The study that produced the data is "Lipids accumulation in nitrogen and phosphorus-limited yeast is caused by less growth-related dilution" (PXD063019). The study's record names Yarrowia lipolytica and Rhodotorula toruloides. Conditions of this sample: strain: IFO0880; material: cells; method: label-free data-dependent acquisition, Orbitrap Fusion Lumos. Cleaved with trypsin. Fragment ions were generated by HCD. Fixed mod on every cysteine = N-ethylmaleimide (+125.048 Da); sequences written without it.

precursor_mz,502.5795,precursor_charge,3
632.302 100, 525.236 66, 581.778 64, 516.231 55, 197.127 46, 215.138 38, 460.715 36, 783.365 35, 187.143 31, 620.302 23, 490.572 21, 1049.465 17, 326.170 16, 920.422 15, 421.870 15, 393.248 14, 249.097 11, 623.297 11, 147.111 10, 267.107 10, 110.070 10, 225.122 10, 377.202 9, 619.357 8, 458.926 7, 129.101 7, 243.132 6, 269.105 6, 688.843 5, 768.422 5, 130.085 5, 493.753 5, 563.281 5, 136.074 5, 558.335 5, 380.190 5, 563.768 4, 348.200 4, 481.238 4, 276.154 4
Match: ELTIEHYGWTEK - 0.99
Matched intensity: 79%; Bonds covered: 11 of 11; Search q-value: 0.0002; Order taken from the database: none
Fragment matches: immonium H (110.070); y1-H2O (129.101); y1-NH3 (130.085); immonium Y (136.074); y1 (147.111); a2 (215.138); b2-H2O (225.122); b2 (243.132); EH-H2O internal (249.097); EH internal (267.107); y2 (276.154); b3-H2O (326.170); y3 (377.202); IEH internal (380.190); y10³⁺ (421.870); y7²⁺ (460.715); TIEH internal (481.238); y8-H2O²⁺ (516.231); y8²⁺ (525.236); y4 (563.281); y9²⁺ (581.778); y5 (620.302); y10-H2O²⁺ (623.297); y10²⁺ (632.302); y11²⁺ (688.843); y6 (783.365); y7 (920.422); y8 (1049.465)